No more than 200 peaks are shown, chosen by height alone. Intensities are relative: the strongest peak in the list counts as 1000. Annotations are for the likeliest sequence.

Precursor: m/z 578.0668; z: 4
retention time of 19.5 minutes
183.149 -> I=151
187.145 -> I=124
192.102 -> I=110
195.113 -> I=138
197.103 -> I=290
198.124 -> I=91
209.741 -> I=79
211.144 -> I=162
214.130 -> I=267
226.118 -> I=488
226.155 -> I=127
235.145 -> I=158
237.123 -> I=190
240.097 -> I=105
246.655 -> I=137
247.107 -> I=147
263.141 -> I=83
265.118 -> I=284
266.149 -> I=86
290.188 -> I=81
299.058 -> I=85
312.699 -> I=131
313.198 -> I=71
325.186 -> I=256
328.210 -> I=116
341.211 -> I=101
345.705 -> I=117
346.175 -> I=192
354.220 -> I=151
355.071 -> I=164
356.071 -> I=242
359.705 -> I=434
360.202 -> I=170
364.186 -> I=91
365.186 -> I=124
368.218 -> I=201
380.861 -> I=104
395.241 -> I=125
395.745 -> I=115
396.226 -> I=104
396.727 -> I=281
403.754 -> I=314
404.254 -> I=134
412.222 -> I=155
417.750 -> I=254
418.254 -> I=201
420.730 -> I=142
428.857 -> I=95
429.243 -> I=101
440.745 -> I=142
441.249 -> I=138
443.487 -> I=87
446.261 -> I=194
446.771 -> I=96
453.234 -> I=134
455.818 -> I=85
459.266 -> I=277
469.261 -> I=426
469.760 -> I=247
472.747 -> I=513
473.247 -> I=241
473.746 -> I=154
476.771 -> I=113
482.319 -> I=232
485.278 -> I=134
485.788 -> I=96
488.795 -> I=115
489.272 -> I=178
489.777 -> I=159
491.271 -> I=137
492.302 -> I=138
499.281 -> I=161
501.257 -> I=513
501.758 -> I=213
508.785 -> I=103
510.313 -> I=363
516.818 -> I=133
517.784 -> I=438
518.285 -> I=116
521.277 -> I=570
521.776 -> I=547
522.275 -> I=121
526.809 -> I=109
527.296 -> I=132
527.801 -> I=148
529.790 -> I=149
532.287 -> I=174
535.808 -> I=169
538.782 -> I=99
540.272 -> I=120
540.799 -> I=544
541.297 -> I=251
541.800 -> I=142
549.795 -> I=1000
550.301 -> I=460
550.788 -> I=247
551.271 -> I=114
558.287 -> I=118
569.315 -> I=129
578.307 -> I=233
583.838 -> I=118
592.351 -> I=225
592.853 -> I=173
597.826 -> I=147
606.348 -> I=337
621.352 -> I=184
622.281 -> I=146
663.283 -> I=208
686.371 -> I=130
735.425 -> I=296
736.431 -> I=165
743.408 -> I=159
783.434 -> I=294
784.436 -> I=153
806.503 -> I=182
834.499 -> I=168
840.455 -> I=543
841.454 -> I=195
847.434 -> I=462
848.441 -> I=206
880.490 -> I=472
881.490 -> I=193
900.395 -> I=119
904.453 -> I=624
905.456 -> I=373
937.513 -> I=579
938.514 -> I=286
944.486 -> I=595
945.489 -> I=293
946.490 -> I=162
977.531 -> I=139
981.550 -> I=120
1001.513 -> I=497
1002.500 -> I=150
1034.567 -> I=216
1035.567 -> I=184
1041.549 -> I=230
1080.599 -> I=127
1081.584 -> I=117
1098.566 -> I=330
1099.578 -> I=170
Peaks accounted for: 365.19 -> y3, 622.28 -> y5, 904.45 -> y7, 1001.51 -> y8, 501.26 -> y8 2+, 1098.57 -> y9, 214.13 -> b2, 510.31 -> b5, 735.43 -> b7, 368.22 -> b7 2+, 834.50 -> b8, 417.75 -> b8 2+, 499.28 -> b9 2+, 606.35 -> b11 2+, 429.24 -> y4-CH4SO, 558.29 -> y5-CH4SO, 840.46 -> y7-CH4SO, 937.51 -> y8-CH4SO, 469.26 -> y8-CH4SO 2+, 1034.57 -> y9-CH4SO, 197.10 -> b2-NH3, 492.30 -> b5-H2O, 246.66 -> b5-H2O 2+, 359.71 -> b7-NH3 2+, 1080.60 -> b10-H2O, 1081.58 -> b10-NH3, 540.80 -> b10-H2O 2+, 597.83 -> b11-NH3 2+, 743.41 -> b14-NH3 2+, 482.32 -> a5, 806.50 -> a8, 325.19 -> internal PQV, 346.18 -> internal VYT-H2O, 364.19 -> internal VYT, 396.23 -> internal APQV, 412.22 -> internal PK[Carbamidomethyl]E, 418.25 -> b8 2+ M+1, 469.76 -> y8-CH4SO 2+ M+1, 501.76 -> y8 2+ M+1, 541.30 -> b10-H2O 2+ M+1, 541.80 -> b10-H2O 2+ M+2, 736.43 -> b7 M+1, 841.45 -> y7-CH4SO M+1, 905.46 -> y7 M+1, 938.51 -> y8-CH4SO M+1, 1035.57 -> y9-CH4SO M+1, 1099.58 -> y9 M+1
Peptide call: GRPKAPQVYTIPPPK[Carbamidomethyl]EQM[Oxidation]AK
Confidence in the match: 60%
Alternative assignments: other (40%)

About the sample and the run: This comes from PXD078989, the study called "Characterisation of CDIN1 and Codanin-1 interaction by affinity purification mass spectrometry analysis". Sampled organism(s): Homo sapiens. Recorded for this sample: strain: HUDEP-2. Proteolytic enzyme: trypsin. Mass spectrometer: Q Exactive. Fragmentation method: HCD.